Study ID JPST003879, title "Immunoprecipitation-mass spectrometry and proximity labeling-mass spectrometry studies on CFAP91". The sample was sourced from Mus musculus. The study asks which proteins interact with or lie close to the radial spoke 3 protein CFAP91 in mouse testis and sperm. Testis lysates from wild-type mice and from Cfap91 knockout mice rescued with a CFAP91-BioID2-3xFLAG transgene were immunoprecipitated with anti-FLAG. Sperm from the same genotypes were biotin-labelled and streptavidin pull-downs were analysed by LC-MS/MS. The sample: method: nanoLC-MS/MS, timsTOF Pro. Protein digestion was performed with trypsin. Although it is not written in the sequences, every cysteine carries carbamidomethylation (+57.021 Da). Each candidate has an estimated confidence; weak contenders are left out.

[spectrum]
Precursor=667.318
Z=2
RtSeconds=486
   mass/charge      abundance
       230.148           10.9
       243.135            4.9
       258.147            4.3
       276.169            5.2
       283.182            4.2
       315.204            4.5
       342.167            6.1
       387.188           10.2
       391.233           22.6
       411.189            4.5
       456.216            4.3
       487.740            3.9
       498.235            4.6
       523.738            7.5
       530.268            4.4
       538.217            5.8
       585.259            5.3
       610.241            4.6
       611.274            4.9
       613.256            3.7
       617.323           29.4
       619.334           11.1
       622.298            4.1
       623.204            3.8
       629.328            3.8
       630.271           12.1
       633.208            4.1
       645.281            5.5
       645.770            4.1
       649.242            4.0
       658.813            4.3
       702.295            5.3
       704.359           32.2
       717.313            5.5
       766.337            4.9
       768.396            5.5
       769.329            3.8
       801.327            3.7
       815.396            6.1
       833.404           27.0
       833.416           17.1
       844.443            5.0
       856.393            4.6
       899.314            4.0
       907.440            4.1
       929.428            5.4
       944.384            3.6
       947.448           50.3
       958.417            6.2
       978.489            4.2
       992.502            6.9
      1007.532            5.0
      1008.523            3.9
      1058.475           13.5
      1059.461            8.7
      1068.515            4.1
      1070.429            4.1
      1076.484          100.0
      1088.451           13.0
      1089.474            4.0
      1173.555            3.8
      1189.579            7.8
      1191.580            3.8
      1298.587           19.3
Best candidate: EKENSSEGPTQK [low, 55%]
Fragment annotation: 1076.48 -> y10; 947.45 -> y9; 833.40 -> y8; 1058.48 -> y10-18; 230.15 -> a2; 387.19 -> b3; 1059.46 -> b10; 958.42 -> b9; 815.40 -> y8-18; 929.43 -> y9-18; 585.26 -> b11-18^2; 258.15 -> b2; 658.81 -> prec-17^2